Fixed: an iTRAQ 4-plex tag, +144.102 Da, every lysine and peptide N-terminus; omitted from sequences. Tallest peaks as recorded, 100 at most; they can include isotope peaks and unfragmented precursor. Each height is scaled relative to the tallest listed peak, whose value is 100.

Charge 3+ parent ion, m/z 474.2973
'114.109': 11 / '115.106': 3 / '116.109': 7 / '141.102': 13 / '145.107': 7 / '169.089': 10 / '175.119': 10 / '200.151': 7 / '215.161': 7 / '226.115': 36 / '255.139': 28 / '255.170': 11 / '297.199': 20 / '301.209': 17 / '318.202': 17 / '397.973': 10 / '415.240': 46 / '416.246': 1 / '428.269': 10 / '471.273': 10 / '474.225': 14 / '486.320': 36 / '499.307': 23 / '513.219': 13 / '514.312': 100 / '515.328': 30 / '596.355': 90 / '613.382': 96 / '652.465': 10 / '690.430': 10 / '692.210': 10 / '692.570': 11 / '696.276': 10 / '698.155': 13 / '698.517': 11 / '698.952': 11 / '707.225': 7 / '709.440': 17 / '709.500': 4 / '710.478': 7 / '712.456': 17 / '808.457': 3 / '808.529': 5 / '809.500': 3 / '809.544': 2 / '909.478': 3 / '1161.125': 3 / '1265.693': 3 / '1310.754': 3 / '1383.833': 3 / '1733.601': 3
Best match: GVNVVVIPAGVPR
Confidence: 99%
Modifications: only the fixed ones; Chemical formula: C62[13C]3H113N18[15N]O16; Mass error: +1.2 ppm; Backbone bonds with an ion: 9 of 12
Peak identities: 114.109: tag reporter, 115.106: tag reporter, 116.109: tag reporter, 145.107: cleaved tag, 175.119: y(1), 226.115: PAG internal, 255.139: y(2)-17, 301.209: b(2), 415.240: b(3), 416.246: b(3) M+1, 428.269: y(4), 486.320: a(4), 499.307: y(5), 514.312: b(4), 596.355: y(6), 613.382: b(5), 709.440: y(7), 712.456: b(6), 808.529: y(8), 809.544: y(8) M+1

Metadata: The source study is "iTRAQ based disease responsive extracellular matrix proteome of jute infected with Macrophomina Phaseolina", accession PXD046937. Sample: Corchorus olitorius. The study asks how the extracellular matrix (cell wall) proteome of jute seedlings changes over time after infection with the stem rot fungus Macrophomina phaseolina. An uninfected control and samples taken at 24, 48 and 96 hours post infection were labelled with iTRAQ 4-plex, pooled, split by SCX into eight fractions and analysed by LC-MS/MS, with four biological replicates described. ECM proteins extracted with CaCl2 buffer from seedlings, acetone washed, trypsin digested, iTRAQ 4-plex labelled, pooled, SCX fractionated into 8 fractions, nanoLC-MS/MS on TripleTOF 6600 in IDA mode. Conditions of this sample: run type: fraction series; material: seedling extracellular matrix; extract: CaCl2-extracted cell wall proteins; itraq mix: uninfected control (114), Macrophomina phaseolina infected 24 h (115), 48 h (116), 96 h (117); fraction: SCX fraction 7. Proteins were proteolysed with trypsin. Note that the instrument was TripleTOF 6600.